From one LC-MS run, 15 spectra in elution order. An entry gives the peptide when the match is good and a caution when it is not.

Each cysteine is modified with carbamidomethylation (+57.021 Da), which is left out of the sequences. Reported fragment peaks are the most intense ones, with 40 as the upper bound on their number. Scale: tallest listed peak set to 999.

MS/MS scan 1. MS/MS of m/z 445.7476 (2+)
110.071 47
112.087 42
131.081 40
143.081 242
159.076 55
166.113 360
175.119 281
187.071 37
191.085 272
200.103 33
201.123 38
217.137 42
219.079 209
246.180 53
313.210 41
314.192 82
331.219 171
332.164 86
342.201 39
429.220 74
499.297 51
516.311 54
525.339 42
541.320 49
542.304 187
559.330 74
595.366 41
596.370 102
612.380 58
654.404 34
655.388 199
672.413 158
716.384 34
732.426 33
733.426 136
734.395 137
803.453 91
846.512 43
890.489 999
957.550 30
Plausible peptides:
* SMIIDRR - very high, 99%
Peaks accounted for:
imm. R-NH3 112.087
y1 175.119
a2 191.085
b2 219.079
y2-H2O 313.210
y2-NH3 314.192
y2 331.219
b3 332.164
int IID 342.201
y3-NH3 429.220
y4-H2O 541.320
y4-NH3 542.304
y4 559.330
y5-H2O 654.404
y5-NH3 655.388
y5 672.413
y6 803.453
parent 890.489

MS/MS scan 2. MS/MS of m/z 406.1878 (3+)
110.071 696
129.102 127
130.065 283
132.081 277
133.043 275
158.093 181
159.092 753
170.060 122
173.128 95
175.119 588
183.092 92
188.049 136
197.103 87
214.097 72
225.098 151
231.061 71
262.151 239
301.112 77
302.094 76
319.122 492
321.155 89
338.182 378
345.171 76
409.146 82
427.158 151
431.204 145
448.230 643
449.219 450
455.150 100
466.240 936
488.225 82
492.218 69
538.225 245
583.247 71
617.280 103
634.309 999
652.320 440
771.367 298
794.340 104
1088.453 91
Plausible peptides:
* KDDSHWWSR - very high, 99%
Peaks accounted for:
imm. H 110.071
y1-NH3 158.093
imm. W 159.092
y1 175.119
int SH-CO 197.103
int SH 225.098
int DD 231.061
y2 262.151
y3-NH3 431.204
y3 448.230
int DDSH 455.150
b5 583.247
y4-NH3 617.280
y4 634.309
y5 771.367
y8 1088.453

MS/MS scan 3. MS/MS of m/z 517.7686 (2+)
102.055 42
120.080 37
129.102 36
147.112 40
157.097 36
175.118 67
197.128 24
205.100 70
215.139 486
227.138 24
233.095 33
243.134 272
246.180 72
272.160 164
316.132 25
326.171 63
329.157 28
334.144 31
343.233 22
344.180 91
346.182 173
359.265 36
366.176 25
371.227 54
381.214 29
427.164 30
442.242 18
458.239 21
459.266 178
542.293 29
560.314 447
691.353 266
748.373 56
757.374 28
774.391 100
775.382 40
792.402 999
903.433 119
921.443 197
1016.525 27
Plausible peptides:
* LETMTLGNR - very high, 99%
Peaks accounted for:
imm. E 102.055
y1 175.118
int TM-CO 205.100
a2 215.139
int TM 233.095
b2 243.134
int TLG 272.160
int TMT-H2O 316.132
b3-H2O 326.171
y3-NH3 329.157
int TMT 334.144
b3 344.180
y3 346.182
y4-NH3 442.242
y4 459.266
y5 560.314
y6 691.353
y7-H2O 774.391
y7-NH3 775.382
y7 792.402
y8-H2O 903.433
y8 921.443

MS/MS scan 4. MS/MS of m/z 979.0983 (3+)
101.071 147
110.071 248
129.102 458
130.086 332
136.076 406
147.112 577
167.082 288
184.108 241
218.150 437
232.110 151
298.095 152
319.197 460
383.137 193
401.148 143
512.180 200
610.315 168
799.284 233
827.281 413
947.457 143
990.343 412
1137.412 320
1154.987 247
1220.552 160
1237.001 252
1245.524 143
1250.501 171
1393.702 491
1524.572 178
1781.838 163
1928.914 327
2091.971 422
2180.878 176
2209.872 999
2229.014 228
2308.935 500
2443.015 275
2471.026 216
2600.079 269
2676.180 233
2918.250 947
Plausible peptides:
* QMGTECHYFICDVGNREEVYQTAK - high, 90%
Peaks accounted for:
a1 101.071
imm. H 110.071
y1-H2O 129.102
y1-NH3 130.086
imm. Y 136.076
y1 147.112
y2 218.150
a2 232.110
int CH 298.095
y3 319.197
b4-NH3 401.148
y5 610.315
b7-NH3 827.281
b8-NH3 990.343
b9-NH3 1137.412
b10-NH3 1250.501
y12 1393.702
b12-H2O 1524.572
y15 1781.838
y16 1928.914
y17 2091.971
b18-NH3 2209.872
y18 2229.014
b19-NH3 2308.935
b20-H2O 2471.026
b21-NH3 2600.079
y22 2676.180

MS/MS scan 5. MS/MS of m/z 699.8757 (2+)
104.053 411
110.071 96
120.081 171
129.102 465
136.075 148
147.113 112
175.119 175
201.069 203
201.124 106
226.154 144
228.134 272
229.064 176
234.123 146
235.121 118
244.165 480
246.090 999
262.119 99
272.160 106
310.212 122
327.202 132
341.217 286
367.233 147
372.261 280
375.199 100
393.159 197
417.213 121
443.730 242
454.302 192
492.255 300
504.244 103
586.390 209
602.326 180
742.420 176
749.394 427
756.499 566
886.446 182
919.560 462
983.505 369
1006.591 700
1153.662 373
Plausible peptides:
* MNFSYGLTIKPK - very high, 99%
Peaks accounted for:
imm. M 104.053
imm. F 120.081
y1-H2O 129.102
imm. Y 136.075
y1 147.113
y2-H2O 226.154
b2-NH3 229.064
int NF-CO 234.123
y2 244.165
b2 246.090
int NF 262.119
int GLT 272.160
y3 372.261
b3 393.159
y5 586.390
y7 756.499
y8 919.560
y9 1006.591
y10 1153.662

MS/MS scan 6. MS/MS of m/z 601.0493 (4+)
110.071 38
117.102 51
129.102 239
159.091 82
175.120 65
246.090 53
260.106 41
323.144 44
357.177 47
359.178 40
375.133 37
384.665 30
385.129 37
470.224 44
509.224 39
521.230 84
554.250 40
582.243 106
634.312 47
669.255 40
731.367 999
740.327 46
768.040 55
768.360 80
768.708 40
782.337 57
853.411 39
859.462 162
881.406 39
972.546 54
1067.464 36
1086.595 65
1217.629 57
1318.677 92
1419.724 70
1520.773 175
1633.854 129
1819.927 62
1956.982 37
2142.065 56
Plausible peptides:
* VCANHWITTTMNLKPLSGSDR - very high, 99%
Peaks accounted for:
imm. H 110.071
imm. W 159.091
y1 175.120
int MN 246.090
b2 260.106
int ANH 323.144
b6++ 384.665
int ANHW 509.224
y5 521.230
a5 554.250
b5 582.243
y6 634.312
y7 731.367
y20+++ 768.040
a7 853.411
y8 859.462
b7 881.406
y9 972.546
y10 1086.595
y11 1217.629
y12 1318.677
y13 1419.724
y14 1520.773
y15 1633.854
y16 1819.927
y17 1956.982
y19 2142.065

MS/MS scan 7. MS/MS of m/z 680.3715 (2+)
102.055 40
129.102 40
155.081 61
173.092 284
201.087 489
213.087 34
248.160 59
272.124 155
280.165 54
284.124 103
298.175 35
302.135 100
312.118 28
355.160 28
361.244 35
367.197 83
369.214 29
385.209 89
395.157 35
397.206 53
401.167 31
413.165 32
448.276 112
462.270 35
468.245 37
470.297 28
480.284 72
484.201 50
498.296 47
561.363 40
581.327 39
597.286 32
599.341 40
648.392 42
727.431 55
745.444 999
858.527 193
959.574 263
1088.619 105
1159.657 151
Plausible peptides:
* AEAETLPSLSITK - very high, 99%
Peaks accounted for:
imm. E 102.055
y1-H2O 129.102
a2 173.092
b2 201.087
y2 248.160
b3 272.124
int LPS-H2O 280.165
int AET-H2O 284.124
int LPS 298.175
int AET 302.135
y3 361.244
int PSLS 385.209
b4 401.167
y4 448.276
b5-H2O 484.201
y5 561.363
b6-H2O 597.286
int PSLSIT 599.341
y6 648.392
y7-H2O 727.431
y7 745.444
y8 858.527
y9 959.574
y10 1088.619
y11 1159.657

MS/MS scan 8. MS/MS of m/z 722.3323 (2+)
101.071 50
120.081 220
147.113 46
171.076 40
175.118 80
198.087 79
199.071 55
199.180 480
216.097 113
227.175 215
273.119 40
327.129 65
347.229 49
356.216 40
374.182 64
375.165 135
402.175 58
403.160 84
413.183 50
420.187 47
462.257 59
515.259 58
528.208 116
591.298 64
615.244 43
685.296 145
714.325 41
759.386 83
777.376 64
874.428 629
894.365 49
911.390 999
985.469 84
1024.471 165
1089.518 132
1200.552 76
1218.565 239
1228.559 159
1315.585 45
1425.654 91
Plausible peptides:
* QSGFLPESMYER - very high, 99%
Peaks accounted for:
a1 101.071
imm. F 120.081
y1 175.118
b2-H2O 198.087
b2-NH3 199.071
b2 216.097
b3 273.119
b4-H2O 402.175
b4-NH3 403.160
b4 420.187
b5-H2O 515.259
y5 685.296
y7-NH3 894.365
y7 911.390
y8 1024.471
y10 1228.559
y11 1315.585

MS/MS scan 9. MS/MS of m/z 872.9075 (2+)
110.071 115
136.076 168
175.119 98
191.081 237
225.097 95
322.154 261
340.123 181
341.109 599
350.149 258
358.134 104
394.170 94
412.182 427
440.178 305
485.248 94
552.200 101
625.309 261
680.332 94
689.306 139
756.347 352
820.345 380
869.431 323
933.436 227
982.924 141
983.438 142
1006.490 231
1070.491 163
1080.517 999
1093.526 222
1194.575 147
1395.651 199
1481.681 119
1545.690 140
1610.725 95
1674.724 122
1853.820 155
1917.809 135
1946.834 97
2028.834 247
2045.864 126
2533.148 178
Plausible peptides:
* YWSDIPTDQYESLK - low, 60%
Peaks accounted for:
imm. Y 136.076
a2 322.154
b2 350.149
b4 552.200
y9 1080.517
y12 1395.651

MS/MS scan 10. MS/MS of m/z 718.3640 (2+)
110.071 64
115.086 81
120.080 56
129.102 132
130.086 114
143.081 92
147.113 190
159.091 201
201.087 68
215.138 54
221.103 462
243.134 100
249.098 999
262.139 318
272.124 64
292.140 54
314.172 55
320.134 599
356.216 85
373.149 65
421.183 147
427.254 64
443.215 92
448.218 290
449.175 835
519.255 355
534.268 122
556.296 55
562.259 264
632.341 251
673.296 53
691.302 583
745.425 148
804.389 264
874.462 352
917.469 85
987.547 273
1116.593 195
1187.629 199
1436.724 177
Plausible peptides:
* [Gln->pyro-Glu]-QHAEIEILAWDK - very high, 99%
Peaks accounted for:
imm. H 110.071
y1-H2O 129.102
y1-NH3 130.086
y1 147.113
imm. W 159.091
int AE 201.087
int EI-CO 215.138
a2 221.103
int EI 243.134
b2 249.098
y2 262.139
a3 292.140
int AEI 314.172
b3 320.134
int IEI 356.216
int AWD 373.149
a4 421.183
int EILA 427.254
int AEIE 443.215
y3 448.218
b4 449.175
y4 519.255
a5 534.268
b5 562.259
y5 632.341
b6-H2O 673.296
b6 691.302
y6 745.425
b7 804.389
y7 874.462
b8 917.469
y8 987.547
y9 1116.593
y10 1187.629

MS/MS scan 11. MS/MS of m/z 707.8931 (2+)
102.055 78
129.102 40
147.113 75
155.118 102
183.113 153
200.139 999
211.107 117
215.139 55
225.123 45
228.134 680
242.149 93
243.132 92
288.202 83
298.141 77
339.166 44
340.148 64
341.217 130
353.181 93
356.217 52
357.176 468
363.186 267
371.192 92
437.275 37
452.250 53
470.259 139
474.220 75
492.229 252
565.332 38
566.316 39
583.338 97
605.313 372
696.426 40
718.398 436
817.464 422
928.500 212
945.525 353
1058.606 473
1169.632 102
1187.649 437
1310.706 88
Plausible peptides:
* NLELQVLLESEK - very high, 99%
Peaks accounted for:
imm. E 102.055
y1-H2O 129.102
y1 147.113
a2 200.139
b2-NH3 211.107
int LE-CO 215.139
int LE-H2O 225.123
b2 228.134
int LQ 242.149
int LE 243.132
b3-H2O 339.166
b3-NH3 340.148
int LQV 341.217
int ELQ-H2O 353.181
int LEL 356.217
b3 357.176
y3 363.186
int ELQ 371.192
b4-H2O 452.250
b4 470.259
y4-H2O 474.220
y4 492.229
y5 605.313
y6 718.398
y7 817.464
y8-NH3 928.500
y8 945.525
y9 1058.606
y10-H2O 1169.632
y10 1187.649

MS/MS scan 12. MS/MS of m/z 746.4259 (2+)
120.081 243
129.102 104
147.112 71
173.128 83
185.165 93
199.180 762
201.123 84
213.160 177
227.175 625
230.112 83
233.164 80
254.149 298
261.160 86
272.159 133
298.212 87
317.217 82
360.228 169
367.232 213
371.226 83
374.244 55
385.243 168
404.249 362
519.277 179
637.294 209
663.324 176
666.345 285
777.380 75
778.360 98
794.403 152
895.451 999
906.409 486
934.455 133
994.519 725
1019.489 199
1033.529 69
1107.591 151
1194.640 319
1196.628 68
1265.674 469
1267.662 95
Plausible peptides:
* ILASLVTQFDSGLK - very high, 99%
Peaks accounted for:
imm. F 120.081
y1-H2O 129.102
y1 147.112
int SL-CO 173.128
int LV-CO 185.165
a2 199.180
int SL 201.123
int LV 213.160
b2 227.175
int TQ 230.112
int LAS-H2O 254.149
int LAS 272.159
b3 298.212
y3 317.217
b4-H2O 367.232
int ASLV 371.226
b4 385.243
y4 404.249
y5 519.277
y6 666.345
y7-NH3 777.380
y7 794.403
y8 895.451
y9 994.519
y11 1194.640
y12 1265.674

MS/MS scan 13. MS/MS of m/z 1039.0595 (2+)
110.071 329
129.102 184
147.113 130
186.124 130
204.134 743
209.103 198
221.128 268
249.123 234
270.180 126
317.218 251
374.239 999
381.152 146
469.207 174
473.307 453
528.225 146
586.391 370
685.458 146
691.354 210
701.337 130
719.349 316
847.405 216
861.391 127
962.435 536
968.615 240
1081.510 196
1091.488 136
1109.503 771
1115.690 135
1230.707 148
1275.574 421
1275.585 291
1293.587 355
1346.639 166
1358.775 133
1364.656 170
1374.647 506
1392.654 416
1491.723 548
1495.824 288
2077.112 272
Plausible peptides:
* TFYGLHQDFPSVVLVGLGK - very high, 99%
Peaks accounted for:
imm. H 110.071
y1-H2O 129.102
y1 147.113
y2-H2O 186.124
y2 204.134
a2 221.128
b2 249.123
int LVG 270.180
y3 317.218
y4 374.239
int HQD 381.152
b4 469.207
y5 473.307
y6 586.391
y7 685.458
a6 691.354
b6-H2O 701.337
b6 719.349
b7 847.405
b8 962.435
y10 968.615
a9 1081.510
b9-H2O 1091.488
b9 1109.503
y11 1115.690
y12 1230.707
b11-H2O 1275.574
b11 1293.587
y13 1358.775
a12 1364.656
b12-H2O 1374.647
b12 1392.654
b13 1491.723
y14 1495.824
parent 2077.112

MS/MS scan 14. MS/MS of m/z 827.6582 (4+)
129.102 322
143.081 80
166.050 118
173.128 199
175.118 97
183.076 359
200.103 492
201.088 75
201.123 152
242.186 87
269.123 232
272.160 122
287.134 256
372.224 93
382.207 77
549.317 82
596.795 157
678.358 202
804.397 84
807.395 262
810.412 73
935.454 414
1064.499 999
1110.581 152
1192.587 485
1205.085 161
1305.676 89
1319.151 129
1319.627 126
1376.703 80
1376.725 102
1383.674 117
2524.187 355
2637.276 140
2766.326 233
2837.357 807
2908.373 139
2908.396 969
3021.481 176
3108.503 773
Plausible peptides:
* AQSLAAEIDTASRDELMEALKEQEEINFR - very high, 99%
Peaks accounted for:
int AA 143.081
int SL-CO 173.128
y1 175.118
b2-NH3 183.076
b2 200.103
int AE 201.088
int SL 201.123
int LK 242.186
b3-H2O 269.123
int SLA 272.160
b3 287.134
b4-H2O 382.207
y4 549.317
y9++ 596.795
y5 678.358
y6 807.395
y7 935.454
y8 1064.499
y9 1192.587
y20++ 1205.085
y10 1305.676
y22++ 1319.151
y11 1376.725
y23++ 1383.674
y21 2524.187
y22 2637.276
y23 2766.326
y24 2837.357
y25 2908.396
y26 3021.481
y27 3108.503

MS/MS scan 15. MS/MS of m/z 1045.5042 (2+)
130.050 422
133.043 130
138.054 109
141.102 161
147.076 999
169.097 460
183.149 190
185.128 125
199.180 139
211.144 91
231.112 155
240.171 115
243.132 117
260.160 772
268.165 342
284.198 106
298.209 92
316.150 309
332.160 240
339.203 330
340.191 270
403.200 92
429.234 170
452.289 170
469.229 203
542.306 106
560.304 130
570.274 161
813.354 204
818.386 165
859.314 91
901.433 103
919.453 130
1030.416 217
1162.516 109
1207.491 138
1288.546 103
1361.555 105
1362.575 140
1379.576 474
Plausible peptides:
* FTTPIEETGGEGCPAVALIQ - high, 90%
Peaks accounted for:
y1-NH3 130.050
imm. C(cam) 133.043
int PA-CO 141.102
y1 147.076
int PA 169.097
int PI-CO 183.149
int AL 185.128
int PI 211.144
b2-H2O 231.112
y2-NH3 243.132
y2 260.160
int PAV 268.165
int VAL 284.198
b3-H2O 332.160
int PAVA 339.203
int PAVAL 452.289
int PIEE 469.229
b5-H2O 542.306
b5 560.304
int PIEET 570.274
b7 818.386
b8-H2O 901.433
b8 919.453
b11 1162.516
b13-H2O 1361.555
b13 1379.576

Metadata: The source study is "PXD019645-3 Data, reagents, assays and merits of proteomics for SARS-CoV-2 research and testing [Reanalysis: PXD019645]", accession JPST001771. Sample details: material: cells. Digestion: trypsin. Instrument = Orbitrap Fusion Lumos.